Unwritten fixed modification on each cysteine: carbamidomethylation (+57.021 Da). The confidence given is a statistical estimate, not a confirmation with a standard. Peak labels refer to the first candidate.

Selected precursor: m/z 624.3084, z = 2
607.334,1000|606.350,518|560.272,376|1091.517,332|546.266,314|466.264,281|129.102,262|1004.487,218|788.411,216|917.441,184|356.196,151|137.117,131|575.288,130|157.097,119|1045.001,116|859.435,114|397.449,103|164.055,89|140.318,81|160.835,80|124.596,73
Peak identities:
129.102	a2
157.097	b2
546.266	y10²⁺
788.411	y7
1004.487	y9
1091.517	y10
Interpretation: GVSSESSGDR(+6.02)EK(+4.03) - 90%
Formula: C41[13C]6H76[2H]4N16O23 | Intensity explained: 30% | Bonds covered: 3 of 11 | Protein match: Splicing factor 3B subunit 2 (SF3B2, Q13435) | Position in protein: 341-352 | Organism: Homo sapiens | Observed mass: 1246.602 Da

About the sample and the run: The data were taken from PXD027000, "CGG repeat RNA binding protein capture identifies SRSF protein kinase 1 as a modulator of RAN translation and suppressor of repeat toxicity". The sample was obtained from Homo sapiens. Proteolytic enzyme: trypsin. Instrument used: Orbitrap Fusion. Fragmentation used: HCD.